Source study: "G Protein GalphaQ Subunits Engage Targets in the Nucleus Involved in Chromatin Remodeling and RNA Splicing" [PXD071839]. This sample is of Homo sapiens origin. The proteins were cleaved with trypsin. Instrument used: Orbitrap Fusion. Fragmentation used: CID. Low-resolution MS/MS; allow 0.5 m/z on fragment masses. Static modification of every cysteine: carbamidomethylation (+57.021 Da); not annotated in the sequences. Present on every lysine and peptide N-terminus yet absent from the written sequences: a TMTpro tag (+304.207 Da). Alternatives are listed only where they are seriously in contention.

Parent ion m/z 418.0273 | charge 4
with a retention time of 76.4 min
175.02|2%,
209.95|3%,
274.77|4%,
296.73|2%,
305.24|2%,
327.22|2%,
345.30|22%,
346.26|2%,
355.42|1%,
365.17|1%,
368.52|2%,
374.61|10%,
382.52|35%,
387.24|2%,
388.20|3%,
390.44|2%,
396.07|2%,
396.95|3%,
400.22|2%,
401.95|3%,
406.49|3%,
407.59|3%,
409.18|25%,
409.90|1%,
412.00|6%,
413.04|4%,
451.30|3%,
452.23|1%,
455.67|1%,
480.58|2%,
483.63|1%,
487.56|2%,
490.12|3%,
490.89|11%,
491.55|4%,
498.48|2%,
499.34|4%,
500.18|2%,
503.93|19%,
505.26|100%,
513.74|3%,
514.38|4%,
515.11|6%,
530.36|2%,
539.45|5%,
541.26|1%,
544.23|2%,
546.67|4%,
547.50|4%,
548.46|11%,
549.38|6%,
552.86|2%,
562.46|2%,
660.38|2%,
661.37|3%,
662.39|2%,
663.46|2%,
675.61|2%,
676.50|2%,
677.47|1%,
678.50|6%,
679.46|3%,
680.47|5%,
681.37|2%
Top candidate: LSSPKPK
Confidence: 95%
PTMs: only the fixed ones
Elemental formula: C58[13C]21H136N12[15N]6O19
Theoretical neutral mass: 1668.0756 Da
Precursor error: +2.7 ppm
Explained intensity: 40%
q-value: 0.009
Protein: E3 ubiquitin-protein ligase MYCBP2 (MYCBP2, O75592)
Taxon: Homo sapiens
Measured neutral mass: 1668.080 Da
Labelled peaks:
| m/z | ion |
|---|---|
| 345.30 | b4++ |
| 451.30 | y1 |
| 452.23 | y1 isotope |
| 490.89 | y3++ |
| 505.26 | b2 |
| 539.45 | y4++ |
| 548.46 | y2 |